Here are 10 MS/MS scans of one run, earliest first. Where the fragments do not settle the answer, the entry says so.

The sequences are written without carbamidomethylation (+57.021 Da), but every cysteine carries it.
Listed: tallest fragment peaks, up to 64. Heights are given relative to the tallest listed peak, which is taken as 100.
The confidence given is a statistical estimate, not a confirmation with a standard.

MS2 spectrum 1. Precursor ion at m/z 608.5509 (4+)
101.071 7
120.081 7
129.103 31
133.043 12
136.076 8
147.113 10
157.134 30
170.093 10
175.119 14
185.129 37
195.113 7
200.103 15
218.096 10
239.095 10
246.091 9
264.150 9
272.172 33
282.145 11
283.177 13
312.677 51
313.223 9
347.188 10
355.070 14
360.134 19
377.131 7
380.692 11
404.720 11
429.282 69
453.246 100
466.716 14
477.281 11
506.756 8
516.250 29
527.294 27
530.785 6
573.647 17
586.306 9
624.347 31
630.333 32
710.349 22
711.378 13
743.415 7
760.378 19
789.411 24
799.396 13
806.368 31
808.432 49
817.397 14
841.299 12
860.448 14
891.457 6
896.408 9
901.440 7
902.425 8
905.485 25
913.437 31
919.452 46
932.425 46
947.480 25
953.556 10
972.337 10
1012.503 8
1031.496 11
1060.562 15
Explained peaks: 429.282 [y4], 630.333 [y13^2], 129.103 [y1-H2O], 913.437 [b8], 947.480 [y10], 789.411 [y8], 710.349 [y14^2], 360.134 [int(CAQ)], 1060.562 [y11], 860.448 [y9], 799.396 [b7], 283.177 [int(PGK)], 133.043 [imm. C(cam)], 147.113 [y1], 586.306 [y12-NH3^2], 896.408 [b8-NH3], 313.223 [b3], 1012.503 [b9], 506.756 [b9^2], 101.071 [imm. Q], 530.785 [y11^2]
Top candidate: KALQENDNVCAQLSAGSTDPGKK (0.99)
Intensity explained: 31%
Cleavages seen: 11 of 22
From protein: CCR4-NOT transcription complex subunit 10 (CNOT10, Q9H9A5)
Species: Homo sapiens
Stretches of unproven order: K1-L3, Q4-D7, A11-Q12, G16-D19, P20-K22
Probably mixed in: KYQEQELPPSPPSAPR [z=3] - 175.119 [y1], 272.172 [y2], 527.294 [y5], 624.347 [y6], 711.378 [y7], 806.368 [b6], 808.432 [y8], 905.485 [y9], 919.452 [b7]

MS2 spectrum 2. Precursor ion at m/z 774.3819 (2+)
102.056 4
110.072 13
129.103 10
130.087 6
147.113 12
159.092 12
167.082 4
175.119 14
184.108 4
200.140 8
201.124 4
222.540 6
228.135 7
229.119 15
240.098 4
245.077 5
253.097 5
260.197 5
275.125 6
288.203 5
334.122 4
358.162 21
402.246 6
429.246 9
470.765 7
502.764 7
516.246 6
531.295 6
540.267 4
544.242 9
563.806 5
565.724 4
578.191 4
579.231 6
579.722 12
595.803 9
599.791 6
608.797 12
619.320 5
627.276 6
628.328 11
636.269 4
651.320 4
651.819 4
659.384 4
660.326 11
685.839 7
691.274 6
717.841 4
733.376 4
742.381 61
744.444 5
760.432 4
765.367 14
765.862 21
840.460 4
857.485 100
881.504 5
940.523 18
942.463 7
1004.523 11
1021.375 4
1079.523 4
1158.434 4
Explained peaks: 857.485 [y7], 742.381 [precursor-CH4SO^2], 765.862 [precursor-NH3^2], 358.162 [b3], 940.523 [y8-CH4SO], 229.119 [b2], 175.119 [y1], 159.092 [imm. W], 660.326 [y10^2], 628.328 [y10-CH4SO^2], 1004.523 [y8], 595.803 [y9^2], 544.242 [b4], 429.246 [y7^2], 200.140 [int(NL-CO)], 228.135 [int(NL)], 502.764 [y8^2], 470.765 [y8-CH4SO^2], 685.839 [y11-CH4SO^2], 516.246 [a4], 531.295 [y4], 402.246 [y3], 691.274 [b5], 627.276 [b5-CH4SO], 288.203 [y2], 563.806 [y9-CH4SO^2], 245.077 [int(DE)], 651.819 [y10-H2O^2 13C], 717.841 [y11^2], 840.460 [y7-NH3], 659.384 [y5], 760.432 [y6], 201.124 [a2], 578.191 [int(DEWM(ox))], 651.320 [y10-H2O^2], 334.122 [int(WM(ox))], 102.056 [imm. E]
Top candidate: LDEWM(ox)PTKENLR (0.99)
Intensity explained: 72%
Cleavages seen: 11 of 11
From protein: Large ribosomal subunit protein mL39 (MRPL39, Q9NYK5)
Species: Homo sapiens
Stretches of unproven order: none

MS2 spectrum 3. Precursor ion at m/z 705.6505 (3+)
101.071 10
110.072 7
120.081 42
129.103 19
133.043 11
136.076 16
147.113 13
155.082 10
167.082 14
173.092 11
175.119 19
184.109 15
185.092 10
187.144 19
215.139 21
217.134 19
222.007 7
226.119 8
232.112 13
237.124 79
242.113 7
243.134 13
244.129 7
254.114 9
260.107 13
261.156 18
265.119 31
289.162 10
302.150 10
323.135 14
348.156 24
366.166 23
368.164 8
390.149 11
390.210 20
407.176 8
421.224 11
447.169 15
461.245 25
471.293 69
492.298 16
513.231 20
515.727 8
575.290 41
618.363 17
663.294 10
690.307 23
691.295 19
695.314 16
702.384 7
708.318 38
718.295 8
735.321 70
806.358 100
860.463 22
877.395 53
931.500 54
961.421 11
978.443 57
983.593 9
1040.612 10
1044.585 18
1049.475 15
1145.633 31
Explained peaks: 806.358 [y7], 735.321 [y6], 978.443 [y9], 877.395 [y8], 120.081 [imm. F], 575.290 [y5], 708.318 [b6], 461.245 [y4], 690.307 [b6-H2O], 390.210 [y3], 691.295 [b6-NH3], 175.119 [y1], 695.314 [y14-H2O^2], 1049.475 [y10], 447.169 [b4-NH3], 167.082 [int(PS-H2O)], 260.107 [b2], 232.112 [a2], 390.149 [b3-NH3], 173.092 [int(AT)], 961.421 [b9-H2O], 133.043 [imm. C(cam)], 185.092 [int(PS)], 101.071 [a1], 302.150 [int(FGP)], 155.082 [int(GP)], 289.162 [y2], 407.176 [b3], 368.164 [y6^2], 226.119 [int(ATA-H2O)], 718.295 [y6-NH3], 244.129 [int(ATA)]
Top candidate: QMFGPFPSSSATAACNATNR (0.99)
Intensity explained: 52%
Cleavages seen: 13 of 19
From protein: Activating signal cointegrator 1 complex subunit 3 (ASCC3, Q8N3C0)
Species: Homo sapiens
Stretches of unproven order: Q1-M2, G4-F6, P7-S10

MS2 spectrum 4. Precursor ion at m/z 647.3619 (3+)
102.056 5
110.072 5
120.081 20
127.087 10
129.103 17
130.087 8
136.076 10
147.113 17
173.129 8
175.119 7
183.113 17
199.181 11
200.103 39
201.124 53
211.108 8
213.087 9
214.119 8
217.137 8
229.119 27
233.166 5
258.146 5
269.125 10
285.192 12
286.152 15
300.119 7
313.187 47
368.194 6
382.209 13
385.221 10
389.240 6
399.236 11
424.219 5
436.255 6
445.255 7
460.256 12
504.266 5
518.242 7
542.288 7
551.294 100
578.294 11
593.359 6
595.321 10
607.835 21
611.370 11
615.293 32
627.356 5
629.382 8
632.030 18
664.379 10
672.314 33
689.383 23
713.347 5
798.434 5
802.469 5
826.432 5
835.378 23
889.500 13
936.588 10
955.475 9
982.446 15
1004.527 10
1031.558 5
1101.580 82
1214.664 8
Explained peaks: 551.294 [y10^2], 1101.580 [y10], 201.124 [a2], 313.187 [int(VVN)], 229.119 [b2], 689.383 [y6], 607.835 [y11^2], 147.113 [y1], 129.103 [y1-H2O], 286.152 [int(NK(carb))], 889.500 [y8], 285.192 [int(K(carb)L)], 399.236 [int(NK(carb)L)], 385.221 [int(VNK(carb))], 1004.527 [y9], 595.321 [b5-H2O], 664.379 [y12^2], 213.087 [int(PD)], 130.087 [y1-NH3], 1214.664 [y11], 214.119 [int(VN)], 211.108 [b2-H2O], 542.288 [y10-H2O^2], 445.255 [y8^2], 300.119 [int(PDS)], 389.240 [y3], 258.146 [y2-H2O], 798.434 [y14-NH3^2], 102.056 [a1], 802.469 [y7], 424.219 [b4-H2O], 504.266 [y4]
Top candidate: EVVNK(carb)LIPDSIGKDIEK (0.80); or (carb)-EVVNKLIPDSIGKDIEK (0.20)
The doubt is over which residue is modified.
From protein: Small ribosomal subunit protein eS1 (RPS3A, P61247)
Species: Homo sapiens

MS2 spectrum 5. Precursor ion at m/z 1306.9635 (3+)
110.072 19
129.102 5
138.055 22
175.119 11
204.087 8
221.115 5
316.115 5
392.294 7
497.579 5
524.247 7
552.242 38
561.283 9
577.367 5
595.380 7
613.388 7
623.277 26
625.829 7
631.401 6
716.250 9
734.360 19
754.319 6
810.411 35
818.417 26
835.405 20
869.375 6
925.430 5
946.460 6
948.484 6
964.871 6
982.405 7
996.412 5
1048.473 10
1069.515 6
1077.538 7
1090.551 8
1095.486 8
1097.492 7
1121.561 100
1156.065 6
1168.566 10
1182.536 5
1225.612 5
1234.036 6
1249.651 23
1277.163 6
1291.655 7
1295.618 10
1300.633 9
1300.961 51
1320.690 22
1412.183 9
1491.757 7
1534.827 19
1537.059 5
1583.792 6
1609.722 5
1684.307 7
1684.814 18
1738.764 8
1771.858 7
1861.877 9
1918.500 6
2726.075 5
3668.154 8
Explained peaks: 1121.561 [y9], 1300.961 [precursor-NH3^3], 552.242 [b5], 810.411 [y6], 623.277 [b6], 1249.651 [y10], 1320.690 [y11], 1534.827 [y13], 110.072 [imm. H], 175.119 [y1], 561.283 [y9^2], 1300.633 [precursor-H2O^3], 1412.183 [y25^2], 1090.551 [y19^2], 1738.764 [b16], 1095.486 [b10], 982.405 [b9], 524.247 [a5], 1234.036 [b23-H2O^2], 754.319 [b7], 316.115 [b3], 925.430 [y7], 1609.722 [b15]
Top candidate: EDAVHAMNNLNGTELEGSCLEVTLAKPVDKEQYSR selected as M+1 (0.90)
Intensity explained: 56%
Cleavages seen: 15 of 34
From protein: RNA-binding protein 47 (RBM47, A0AV96)
Species: Homo sapiens
Stretches of unproven order: E1-A3, V4-H5, N11-L15, G17-V22, T23-L24, P27-V28, K30-S34

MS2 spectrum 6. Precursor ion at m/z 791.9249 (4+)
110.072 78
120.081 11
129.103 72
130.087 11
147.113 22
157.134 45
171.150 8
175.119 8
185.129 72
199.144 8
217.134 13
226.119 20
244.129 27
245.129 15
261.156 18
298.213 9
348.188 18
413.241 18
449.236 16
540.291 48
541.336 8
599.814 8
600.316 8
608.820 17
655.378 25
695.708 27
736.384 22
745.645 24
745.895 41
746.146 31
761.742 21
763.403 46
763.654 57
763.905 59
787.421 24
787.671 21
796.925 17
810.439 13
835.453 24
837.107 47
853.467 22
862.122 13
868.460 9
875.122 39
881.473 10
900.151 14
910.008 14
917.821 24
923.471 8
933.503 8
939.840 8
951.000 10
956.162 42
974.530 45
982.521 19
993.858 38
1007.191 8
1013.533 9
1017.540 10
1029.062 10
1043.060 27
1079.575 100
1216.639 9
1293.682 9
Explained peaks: 1079.575 [y10], 110.072 [imm. H], 185.129 [b2], 129.103 [y1-H2O], 763.905 [y28^4 13C2], 763.654 [y28^4 13C], 540.291 [y10^2], 837.107 [y23^3], 763.403 [y28^4], 157.134 [a2], 974.530 [b18^2], 956.162 [y26^3], 745.895 [y27^4 13C], 875.122 [y24^3], 993.858 [y27^3], 746.146 [y27^4 13C2], 695.708 [b19^3], 244.129 [y2-NH3], 1043.060 [b19^2], 655.378 [b6], 835.453 [y8], 787.421 [precursor-NH3^4], 917.821 [y25^3], 745.645 [y27^4], 853.467 [b16^2], 736.384 [y7], 147.113 [y1], 761.742 [y21^3], 787.671 [precursor-NH3^4 13C], 982.521 [b9], 348.188 [y3], 413.241 [b4], 261.156 [y2], 608.820 [y11^2], 796.925 [b15^2], 449.236 [y4], 245.129 [int(PF)], 910.008 [b17^2], 217.134 [int(PF-CO)], 120.081 [imm. F], 130.087 [y1-NH3], 1017.540 [y28^3], 881.473 [b8], 298.213 [b3], 1013.533 [y19^2], 1216.639 [y11], 541.336 [b5], 600.316 [y11-H2O^2 13C], 599.814 [y11-H2O^2]
Top candidate: IALDKNPETRPSAAQLLEHPFVSSITSNK selected as M+1 (0.90)
Intensity explained: 90%
Cleavages seen: 20 of 28
From protein: Serine/threonine-protein kinase 10 (STK10, O94804)
Species: Homo sapiens
Stretches of unproven order: P7-E8, P11-Q15, P20-F21, S23-I25

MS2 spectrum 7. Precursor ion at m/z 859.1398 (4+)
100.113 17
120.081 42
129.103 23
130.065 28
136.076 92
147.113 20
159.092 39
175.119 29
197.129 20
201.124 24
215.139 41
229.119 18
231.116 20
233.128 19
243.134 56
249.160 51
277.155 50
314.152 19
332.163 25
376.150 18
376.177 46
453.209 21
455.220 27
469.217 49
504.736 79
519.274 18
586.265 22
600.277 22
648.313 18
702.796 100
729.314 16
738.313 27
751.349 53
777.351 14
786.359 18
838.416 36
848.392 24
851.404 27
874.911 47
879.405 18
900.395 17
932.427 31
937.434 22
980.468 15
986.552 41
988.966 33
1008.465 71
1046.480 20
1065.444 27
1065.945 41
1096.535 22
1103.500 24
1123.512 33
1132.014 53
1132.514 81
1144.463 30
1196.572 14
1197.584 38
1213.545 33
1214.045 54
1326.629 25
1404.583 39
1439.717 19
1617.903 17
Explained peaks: 136.076 [imm. Y], 1132.514 [y19^2 13C], 504.736 [b8^2], 1008.465 [b8], 1214.045 [y20^2 13C], 1132.014 [y19^2], 751.349 [b6], 469.217 [b7^2], 874.911 [y14^2], 376.177 [b6^2], 120.081 [imm. F], 159.092 [imm. W], 1213.545 [y20^2], 1123.512 [y9], 988.966 [y16^2], 932.427 [y15^2], 175.119 [y1], 201.124 [int(DL-CO)], 848.392 [y7], 1103.500 [y18^2], 937.434 [b7], 586.265 [b9^2], 1046.480 [y17^2], 648.313 [y5], 519.274 [y4], 229.119 [int(DL)], 729.314 [b12^2], 980.468 [a8], 777.351 [y6]
Top candidate: HRLNDDWAYGNDLDARPWDFQAEECALR (0.99)
Intensity explained: 52%
Cleavages seen: 15 of 27
From protein: Striatin-interacting protein 1 (STRIP1, Q5VSL9)
Species: Homo sapiens
Stretches of unproven order: H1-D6, A15-D19, F20-Q21, C25-L27

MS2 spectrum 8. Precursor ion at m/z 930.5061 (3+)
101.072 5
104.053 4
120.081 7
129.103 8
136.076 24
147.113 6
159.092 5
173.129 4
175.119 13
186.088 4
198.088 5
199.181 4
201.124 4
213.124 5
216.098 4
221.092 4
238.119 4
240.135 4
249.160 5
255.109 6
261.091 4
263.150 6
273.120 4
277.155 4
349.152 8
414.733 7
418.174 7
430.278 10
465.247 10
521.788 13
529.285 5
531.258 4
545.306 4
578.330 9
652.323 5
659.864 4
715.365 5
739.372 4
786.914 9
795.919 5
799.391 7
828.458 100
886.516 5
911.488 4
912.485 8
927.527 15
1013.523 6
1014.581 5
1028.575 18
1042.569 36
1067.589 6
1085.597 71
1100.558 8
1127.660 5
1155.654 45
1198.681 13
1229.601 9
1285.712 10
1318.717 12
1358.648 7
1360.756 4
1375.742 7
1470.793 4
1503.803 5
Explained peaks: 828.458 [y8], 1085.597 [y11], 1155.654 [b10], 1042.569 [b9], 136.076 [imm. Y], 1028.575 [y10], 927.527 [y9], 1198.681 [y12], 175.119 [y1], 521.788 [b9^2], 1318.717 [b11], 430.278 [y4], 1285.712 [y13], 465.247 [b8^2], 578.330 [b10^2], 786.914 [b14-H2O^2], 349.152 [int(YGQ)], 1375.742 [b12], 414.733 [y8^2], 255.109 [int(GQS-H2O)], 1067.589 [y11-H2O], 1014.581 [a9], 249.160 [int(IY-CO)], 1127.660 [a10], 795.919 [b14^2], 1503.803 [b13], 101.072 [imm. Q], 198.088 [int(QS-H2O)], 201.124 [int(SI)], 277.155 [int(IY)], 1470.793 [y15], 273.120 [int(GQS)], 659.864 [b11^2], 173.129 [int(SI-CO)], 545.306 [y5], 186.088 [int(GQ)], 221.092 [b2], 216.098 [int(QS)]
Top candidate: YGIRPENVIIYGQSIGTVPSVDLAAR selected as M+1 (0.90)
Intensity explained: 78%
Cleavages seen: 15 of 25
From protein: Alpha/beta hydrolase domain-containing protein 17B (ABHD17B, Q5VST6)
Species: Homo sapiens
Stretches of unproven order: Y1-G2, I3-V8, P19-V21, L23-A25

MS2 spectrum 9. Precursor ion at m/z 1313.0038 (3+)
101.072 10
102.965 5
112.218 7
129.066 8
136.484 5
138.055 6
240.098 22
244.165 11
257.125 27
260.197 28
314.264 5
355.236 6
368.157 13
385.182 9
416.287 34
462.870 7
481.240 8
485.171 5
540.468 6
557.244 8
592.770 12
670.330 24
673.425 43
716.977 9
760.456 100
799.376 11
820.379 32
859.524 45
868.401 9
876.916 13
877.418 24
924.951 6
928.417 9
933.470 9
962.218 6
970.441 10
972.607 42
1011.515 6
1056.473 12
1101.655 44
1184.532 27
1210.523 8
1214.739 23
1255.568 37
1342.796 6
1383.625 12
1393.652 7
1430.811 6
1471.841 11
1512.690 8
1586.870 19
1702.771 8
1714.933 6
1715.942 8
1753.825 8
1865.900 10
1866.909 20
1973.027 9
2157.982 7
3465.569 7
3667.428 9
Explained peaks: 760.456 [y8], 859.524 [y9], 1101.655 [y11], 673.425 [y7], 972.607 [y10], 1255.568 [b11], 416.287 [y4], 820.379 [b14^2], 260.197 [y2], 257.125 [int(QQ)], 1184.532 [b10], 877.418 [b15^2 13C], 670.330 [b6], 1214.739 [y12], 1866.909 [b16 13C], 1586.870 [y15], 876.916 [b15^2], 1383.625 [b12], 1056.473 [b9], 592.770 [b10^2], 799.376 [b7], 1471.841 [y14], 101.072 [imm. Q], 1865.900 [b16], 385.182 [int(QQQ)], 868.401 [b15-NH3^2], 928.417 [b8], 933.470 [b16^2], 557.244 [b5], 1715.942 [y16 13C], 1342.796 [y13], 924.951 [b16-NH3^2], 355.236 [int(QLI)], 1714.933 [y16]
Top candidate: ANSHFIEEQQAQQQLIVEQQDEQLELVSGSIGVLK selected as M+1 (0.85)
Intensity explained: 77%
Cleavages seen: 23 of 34
From protein: Syntaxin-6 (STX6, O43752)
Species: Homo sapiens
Stretches of unproven order: A1-F5, V17-Q19, G29-I31, G32-V33, L34-K35

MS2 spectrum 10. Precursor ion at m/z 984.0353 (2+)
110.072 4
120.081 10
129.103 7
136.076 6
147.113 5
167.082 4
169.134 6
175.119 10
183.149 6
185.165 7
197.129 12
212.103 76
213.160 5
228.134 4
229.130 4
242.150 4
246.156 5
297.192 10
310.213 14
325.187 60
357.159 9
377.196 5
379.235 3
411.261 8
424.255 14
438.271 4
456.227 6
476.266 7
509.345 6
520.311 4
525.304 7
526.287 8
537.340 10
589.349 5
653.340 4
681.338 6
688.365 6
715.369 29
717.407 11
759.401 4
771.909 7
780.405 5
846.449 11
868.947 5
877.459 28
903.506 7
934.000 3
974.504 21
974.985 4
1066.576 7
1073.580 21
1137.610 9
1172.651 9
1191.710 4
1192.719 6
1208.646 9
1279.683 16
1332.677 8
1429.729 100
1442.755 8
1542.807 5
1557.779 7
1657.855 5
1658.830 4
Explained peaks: 1429.729 [y13], 212.103 [int(PN)], 325.187 [int(LPN)], 715.369 [y13^2], 877.459 [y16^2], 1073.580 [y10], 974.504 [y9], 424.255 [b4], 310.213 [b3], 717.407 [y7], 846.449 [y8], 175.119 [y1], 537.340 [b5], 1172.651 [y11], 357.159 [int(PCV)], 1332.677 [y12], 185.165 [a2], 771.909 [y14^2], 476.266 [y4], 456.227 [int(PCVV)], 681.338 [int(PNLPCV)], 509.345 [a5], 213.160 [b2], 377.196 [y3], 868.947 [y16-NH3^2], 589.349 [y5], 1542.807 [y14], 246.156 [y2], 438.271 [int(LPNL)], 242.150 [int(GAI)], 520.311 [b5-NH3], 229.130 [y2-NH3], 228.134 [int(NL)], 934.000 [y17^2]
Top candidate: VLPNLPCVVQEGAIVMAR selected as M+1 (0.90)
Intensity explained: 72%
Cleavages seen: 16 of 17
From protein: Pyrroline-5-carboxylate reductase 3 (PYCR3, Q53H96)
Species: Homo sapiens
Stretches of unproven order: G12-A13

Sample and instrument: The origin of the sample is Homo sapiens. Enzyme: trypsin. The spectra were recorded with HCD fragmentation.